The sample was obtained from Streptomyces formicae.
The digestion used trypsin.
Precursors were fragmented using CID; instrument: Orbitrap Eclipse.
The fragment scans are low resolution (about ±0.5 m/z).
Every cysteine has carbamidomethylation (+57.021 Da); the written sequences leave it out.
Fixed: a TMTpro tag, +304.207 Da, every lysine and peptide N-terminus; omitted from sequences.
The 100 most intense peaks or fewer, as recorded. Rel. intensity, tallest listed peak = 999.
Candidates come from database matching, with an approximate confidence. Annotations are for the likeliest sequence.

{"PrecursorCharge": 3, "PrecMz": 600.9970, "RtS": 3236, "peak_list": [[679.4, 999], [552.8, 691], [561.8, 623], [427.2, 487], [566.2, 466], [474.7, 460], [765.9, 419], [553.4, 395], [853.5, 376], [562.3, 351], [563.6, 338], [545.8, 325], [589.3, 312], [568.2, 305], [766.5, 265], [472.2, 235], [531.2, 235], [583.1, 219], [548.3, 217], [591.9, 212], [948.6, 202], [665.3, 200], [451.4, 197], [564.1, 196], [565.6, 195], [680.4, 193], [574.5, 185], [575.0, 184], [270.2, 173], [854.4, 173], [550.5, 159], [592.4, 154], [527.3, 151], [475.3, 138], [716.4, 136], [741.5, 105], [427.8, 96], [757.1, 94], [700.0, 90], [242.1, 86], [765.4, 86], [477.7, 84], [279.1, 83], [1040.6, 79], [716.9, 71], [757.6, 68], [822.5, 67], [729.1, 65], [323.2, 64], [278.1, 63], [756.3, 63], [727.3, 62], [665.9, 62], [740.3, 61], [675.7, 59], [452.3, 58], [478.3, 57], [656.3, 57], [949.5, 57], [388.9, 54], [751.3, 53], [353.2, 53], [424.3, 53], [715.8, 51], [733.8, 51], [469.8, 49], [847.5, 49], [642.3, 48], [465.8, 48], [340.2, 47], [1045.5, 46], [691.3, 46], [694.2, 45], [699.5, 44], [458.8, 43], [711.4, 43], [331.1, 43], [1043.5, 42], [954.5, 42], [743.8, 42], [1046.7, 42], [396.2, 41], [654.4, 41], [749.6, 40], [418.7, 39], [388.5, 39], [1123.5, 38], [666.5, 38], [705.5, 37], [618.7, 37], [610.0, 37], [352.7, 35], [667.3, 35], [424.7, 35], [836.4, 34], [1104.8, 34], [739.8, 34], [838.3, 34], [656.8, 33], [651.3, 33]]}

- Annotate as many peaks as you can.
  427.2 = y8^2; 451.4 = a2; 472.2 = y4; 474.7 = b7^2; 477.7 = y9^2; 561.8 = y11^2; 642.3 = y6; 665.3 = b11^2; 679.4 = b4; 680.4 = b4 M+1; 756.3 = y7; 847.5 = b6; 853.5 = y8; 854.4 = y8 M+1; 948.6 = b7; 949.5 = b7 M+1; 954.5 = y9; 1045.5 = b8

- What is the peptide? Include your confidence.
  SSTVPATPNGLPAER [almost certain, 99%]

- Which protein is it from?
  Putative cytochrome P450 hydroxylase (KY5_3091c, A0A291Q8T4), residues 2 to 16.